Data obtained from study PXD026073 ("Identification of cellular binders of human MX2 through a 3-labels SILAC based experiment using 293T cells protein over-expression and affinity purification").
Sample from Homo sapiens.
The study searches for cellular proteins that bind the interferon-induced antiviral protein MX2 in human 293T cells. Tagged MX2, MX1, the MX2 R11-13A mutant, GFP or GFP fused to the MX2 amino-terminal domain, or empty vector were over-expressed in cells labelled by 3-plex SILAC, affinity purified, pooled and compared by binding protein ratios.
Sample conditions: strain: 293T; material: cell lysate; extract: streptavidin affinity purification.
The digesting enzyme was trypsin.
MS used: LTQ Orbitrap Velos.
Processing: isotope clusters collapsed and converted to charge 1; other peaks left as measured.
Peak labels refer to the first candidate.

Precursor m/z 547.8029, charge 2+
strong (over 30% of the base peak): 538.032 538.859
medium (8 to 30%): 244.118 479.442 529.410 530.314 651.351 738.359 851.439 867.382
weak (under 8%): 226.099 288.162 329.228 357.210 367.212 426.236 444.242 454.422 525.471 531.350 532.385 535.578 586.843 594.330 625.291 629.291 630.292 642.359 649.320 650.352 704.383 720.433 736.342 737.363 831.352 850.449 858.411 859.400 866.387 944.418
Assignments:
* 594.33 = y6
* 651.35 = y7 +G
* 426.24 = y9^2 +IS
* 357.21 = b4
* 444.24 = b5 +S
Top hit: SGVISGGASDLK[+4.0251]
Match confidence: 90%
Modifications: a SILAC label on K12
Monoisotopic mass: 1093.5917 Da
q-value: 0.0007
Source protein: Structural maintenance of chromosomes protein 1A (SMC1A, Q14683)
Stretches of unproven order: S1-V3, G7-K12